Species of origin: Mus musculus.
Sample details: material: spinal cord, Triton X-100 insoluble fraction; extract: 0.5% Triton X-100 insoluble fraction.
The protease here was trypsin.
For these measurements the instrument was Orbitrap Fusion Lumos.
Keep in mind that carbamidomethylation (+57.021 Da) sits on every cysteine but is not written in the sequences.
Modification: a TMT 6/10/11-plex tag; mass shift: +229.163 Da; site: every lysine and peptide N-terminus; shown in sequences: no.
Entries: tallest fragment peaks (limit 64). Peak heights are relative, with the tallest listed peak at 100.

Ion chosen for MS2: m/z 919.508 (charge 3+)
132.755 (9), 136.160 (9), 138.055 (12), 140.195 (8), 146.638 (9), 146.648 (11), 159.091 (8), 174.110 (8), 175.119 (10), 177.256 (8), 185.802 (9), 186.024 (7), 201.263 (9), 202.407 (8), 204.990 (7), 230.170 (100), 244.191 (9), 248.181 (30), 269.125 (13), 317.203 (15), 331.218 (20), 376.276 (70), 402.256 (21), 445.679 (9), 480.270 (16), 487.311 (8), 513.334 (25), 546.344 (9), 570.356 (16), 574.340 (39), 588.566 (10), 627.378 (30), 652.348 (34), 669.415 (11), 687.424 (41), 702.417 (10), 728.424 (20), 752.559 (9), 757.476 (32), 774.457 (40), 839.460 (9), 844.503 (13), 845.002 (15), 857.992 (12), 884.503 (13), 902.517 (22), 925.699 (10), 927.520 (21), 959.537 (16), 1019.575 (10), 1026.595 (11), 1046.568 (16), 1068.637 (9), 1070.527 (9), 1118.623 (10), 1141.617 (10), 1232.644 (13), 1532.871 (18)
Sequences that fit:
1. SLGSLSQGSANATVLDVAQTGGHK [99%]
Modified residues: only the fixed ones; Molecular formula: C111[13C]8H200N32[15N]2O40; Intensity explained: 54%; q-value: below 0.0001; Protein's organism: Mus musculus; Observed mass: 2755.502 Da; Order not shown by the fragments: L2-G3, A10-L15, A18-Q19
Matched peaks:
y1: 376.28
y2: 513.33
y3: 570.36
y4: 627.38
y5: 728.42
y7: 927.52
y8: 1026.60
y9: 1141.62
b1: 317.20
b3: 487.31
b4: 574.34
b5: 687.42
b6: 774.46
b7: 902.52
b8: 959.54
b9: 1046.57
y6-NH3: 839.46
b5-H2O: 669.42
b7-H2O: 884.50
a4: 546.34
cleaved tag: 230.17